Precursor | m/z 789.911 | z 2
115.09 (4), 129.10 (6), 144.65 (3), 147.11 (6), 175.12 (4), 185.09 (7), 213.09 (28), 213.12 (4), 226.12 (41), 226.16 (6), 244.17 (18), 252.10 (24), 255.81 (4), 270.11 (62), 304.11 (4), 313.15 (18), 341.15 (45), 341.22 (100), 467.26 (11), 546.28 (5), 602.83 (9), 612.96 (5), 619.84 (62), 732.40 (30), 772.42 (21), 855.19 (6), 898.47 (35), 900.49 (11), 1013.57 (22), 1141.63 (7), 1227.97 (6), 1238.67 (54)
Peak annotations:
147.11 y1
244.17 y2
341.22 y3
772.42 y7
900.49 y8
1013.57 y9
1141.63 y10
1238.67 y11
619.84 y11²⁺
732.40 y14²⁺
213.09 b2
270.11 b3
341.15 b4
129.10 y1-H2O
226.16 y2-H2O
252.10 b3-H2O
185.09 a2
313.15 a4
226.12 internal PQ
304.11 internal SES
467.26 internal PQLQ
Peptide matches:
- DPGAPQLQSESKPPK [99%]
Mods: none
Monoisotopic mass: 1577.8049 Da
Share of listed intensity explained: 87%
Source protein: G patch domain-containing protein 4 (GPATCH4, Q5T3I0)
Residues: 189-203
Observed mass: 1577.807 Da

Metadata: The specimen is from Homo sapiens. Fragmentation method: HCD.